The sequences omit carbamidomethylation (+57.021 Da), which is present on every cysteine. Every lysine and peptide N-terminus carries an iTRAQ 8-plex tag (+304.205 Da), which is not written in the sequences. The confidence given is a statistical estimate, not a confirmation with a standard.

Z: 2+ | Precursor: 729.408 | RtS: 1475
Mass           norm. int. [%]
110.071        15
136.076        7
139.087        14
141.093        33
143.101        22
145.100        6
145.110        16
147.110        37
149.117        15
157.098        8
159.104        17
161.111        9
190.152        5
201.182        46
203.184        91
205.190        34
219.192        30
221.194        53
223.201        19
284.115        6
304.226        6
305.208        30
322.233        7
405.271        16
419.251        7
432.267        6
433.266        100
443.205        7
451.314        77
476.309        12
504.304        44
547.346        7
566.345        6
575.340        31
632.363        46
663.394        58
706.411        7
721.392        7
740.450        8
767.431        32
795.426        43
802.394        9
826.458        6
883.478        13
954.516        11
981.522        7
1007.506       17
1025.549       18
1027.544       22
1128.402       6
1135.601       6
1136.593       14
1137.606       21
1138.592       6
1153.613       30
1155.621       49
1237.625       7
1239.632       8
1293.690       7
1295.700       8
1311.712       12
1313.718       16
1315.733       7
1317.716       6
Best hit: QAAGYPDK (confidence 99%)
Mods: only the fixed ones
Molecular formula: C51[13C]14H104N16[15N]2O19
Explained intensity: 40%
Bonds covered: 7 of 7
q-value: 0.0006
Precursor neutral mass: 1456.801 Da
Ion assignments: y1 451.314, y2 566.345, y3 663.394, y4 826.458, y5 883.478, y6 954.516, y7 1025.549, b1 433.266, b2 504.304, b3 575.340, b4 632.363, b5 795.426, b7 1007.506, a1 405.271, a2 476.309, a3 547.346, a5 767.431, imm Y 136.076

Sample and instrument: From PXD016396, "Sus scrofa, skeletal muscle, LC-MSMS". Species of origin: Sus scrofa domesticus. Experimental condition: run type: fraction series; strain: Duroc x Landrace x Large White crossbred; material: longissimus dorsi skeletal muscle; multiplexed diets: control (1.31% lysine), lysine deficiency (0.83% lysine), lysine rescue, pooled reference; fraction: 8. The digesting enzyme was trypsin. Spectra were acquired by HCD fragmentation; the instrument was Orbitrap Fusion.